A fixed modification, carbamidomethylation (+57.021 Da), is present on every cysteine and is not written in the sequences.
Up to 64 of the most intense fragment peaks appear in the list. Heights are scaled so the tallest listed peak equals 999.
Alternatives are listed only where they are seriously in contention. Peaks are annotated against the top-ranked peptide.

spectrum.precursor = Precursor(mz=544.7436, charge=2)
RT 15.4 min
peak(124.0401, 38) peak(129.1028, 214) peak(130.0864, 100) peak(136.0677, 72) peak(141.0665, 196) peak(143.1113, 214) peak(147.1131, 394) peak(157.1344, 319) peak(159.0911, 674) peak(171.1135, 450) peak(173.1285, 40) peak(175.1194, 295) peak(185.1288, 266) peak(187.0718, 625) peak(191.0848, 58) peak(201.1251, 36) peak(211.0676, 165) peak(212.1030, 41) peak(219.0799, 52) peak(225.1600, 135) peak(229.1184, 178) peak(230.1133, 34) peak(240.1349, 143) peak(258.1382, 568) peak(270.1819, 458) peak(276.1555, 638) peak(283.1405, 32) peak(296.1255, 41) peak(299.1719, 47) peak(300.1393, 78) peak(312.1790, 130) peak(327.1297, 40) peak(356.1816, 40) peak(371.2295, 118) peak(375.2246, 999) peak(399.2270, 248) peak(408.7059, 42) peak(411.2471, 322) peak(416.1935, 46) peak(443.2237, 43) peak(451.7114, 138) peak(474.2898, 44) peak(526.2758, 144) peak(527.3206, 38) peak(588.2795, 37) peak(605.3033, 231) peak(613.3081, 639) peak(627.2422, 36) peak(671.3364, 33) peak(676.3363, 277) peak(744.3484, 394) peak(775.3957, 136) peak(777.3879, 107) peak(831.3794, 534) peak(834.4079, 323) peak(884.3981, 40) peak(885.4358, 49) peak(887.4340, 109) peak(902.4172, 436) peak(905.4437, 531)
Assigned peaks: 175.1194 -> y1 +R; 312.1790 -> y2 +H; 411.2471 -> y3 +V; 526.2758 -> y4 +D; 613.3081 -> y5 +S; 744.3484 -> y6 +M; 831.3794 -> y7 +S; 416.1935 -> y7++; 902.4172 -> y8 +A; 451.7114 -> y8++; 187.0718 -> b2 +GE; 884.3981 -> y8-H2O; 327.1297 -> b4-H2O; 230.1133 -> a3
First choice: GEASMSDVHR (0.99)
Molecular formula: C42H69N15O17S
Theoretical neutral mass: 1087.4717 Da
Share of listed intensity explained: 30%
Backbone bonds with an ion: 8 of 9
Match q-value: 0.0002
Protein: Divalent metal cation transporter MntH (mntH, Q57C68)
Location: 24-33
Protein's organism: Brucella abortus
Observed mass: 1087.473 Da
Likely co-fragmented peptide: ALAGTAGNTSAR (2+), giving 185.1288 -> b2; 605.3033 -> y6; 676.3363 -> y7; 777.3879 -> y8; 834.4079 -> y9; 905.4437 -> y10

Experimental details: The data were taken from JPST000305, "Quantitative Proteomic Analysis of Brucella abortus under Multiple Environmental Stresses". The specimen is from Brucella abortus. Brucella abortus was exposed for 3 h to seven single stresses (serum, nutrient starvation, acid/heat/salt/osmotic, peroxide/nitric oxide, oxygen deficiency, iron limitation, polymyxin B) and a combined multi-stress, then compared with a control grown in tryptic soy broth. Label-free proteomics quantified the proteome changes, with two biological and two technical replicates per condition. Sample details: strain: 104-M; material: cells. Proteolysis was carried out with trypsin. Source instrument: Q Exactive.